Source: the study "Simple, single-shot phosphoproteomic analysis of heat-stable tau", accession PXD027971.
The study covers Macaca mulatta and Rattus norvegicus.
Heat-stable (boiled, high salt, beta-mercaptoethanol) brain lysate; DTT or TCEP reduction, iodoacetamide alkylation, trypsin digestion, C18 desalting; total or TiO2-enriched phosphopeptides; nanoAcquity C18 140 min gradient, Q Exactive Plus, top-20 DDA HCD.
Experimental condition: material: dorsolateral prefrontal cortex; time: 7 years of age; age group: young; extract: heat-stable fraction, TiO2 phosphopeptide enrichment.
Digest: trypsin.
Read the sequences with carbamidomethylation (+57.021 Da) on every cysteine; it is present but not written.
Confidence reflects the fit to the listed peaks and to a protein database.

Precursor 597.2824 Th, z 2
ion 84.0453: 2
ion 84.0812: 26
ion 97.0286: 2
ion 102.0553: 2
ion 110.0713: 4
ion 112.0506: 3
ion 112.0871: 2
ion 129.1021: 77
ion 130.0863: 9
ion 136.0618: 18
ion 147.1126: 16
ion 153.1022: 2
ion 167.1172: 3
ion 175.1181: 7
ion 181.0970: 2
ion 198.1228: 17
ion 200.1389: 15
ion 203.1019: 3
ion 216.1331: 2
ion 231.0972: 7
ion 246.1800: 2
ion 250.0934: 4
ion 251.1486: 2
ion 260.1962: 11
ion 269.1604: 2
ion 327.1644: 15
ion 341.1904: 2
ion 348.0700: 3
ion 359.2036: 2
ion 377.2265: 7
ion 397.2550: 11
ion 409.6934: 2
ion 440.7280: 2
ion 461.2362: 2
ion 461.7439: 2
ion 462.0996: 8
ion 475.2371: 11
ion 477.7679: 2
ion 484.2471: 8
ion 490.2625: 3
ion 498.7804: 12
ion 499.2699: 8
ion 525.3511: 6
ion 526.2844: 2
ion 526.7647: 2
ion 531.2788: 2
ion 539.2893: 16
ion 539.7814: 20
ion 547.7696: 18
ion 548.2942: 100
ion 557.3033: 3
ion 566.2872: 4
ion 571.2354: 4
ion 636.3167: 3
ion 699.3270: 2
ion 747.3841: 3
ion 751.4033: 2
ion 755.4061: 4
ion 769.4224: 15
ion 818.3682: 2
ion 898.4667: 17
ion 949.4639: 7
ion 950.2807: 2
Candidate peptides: {"S(+79.97)KEEDKHLK": "99%"}
Monoisotopic mass: 1192.5489 Da | Intensity explained: 62% | Bond coverage: 6 of 8 | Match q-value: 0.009 | Observed mass: 1192.550 Da
Peak annotations:
- y1, 147.1126
- y2, 260.1962
- y3, 397.2550
- y4, 525.3511
- y6, 769.4224
- y7, 898.4667
- y1-H2O, 129.1021
- y1-NH3, 130.0863
- y6-H2O, 751.4033
- y7-H2O++, 440.7280
- b2-H3PO4, 198.1228
- b3-H3PO4, 327.1644
- b5-H3PO4, 571.2354
- b6-H3PO4, 699.3270
- b8-H3PO4, 949.4639
- b8-H3PO4++, 475.2371
- parent-H3PO4++, 548.2942
- internal HL, 251.1486
- Imm-E-H2O, 84.0453
- Imm-K-NH3, 84.0812
- Imm-E, 102.0553
- Imm-H, 110.0713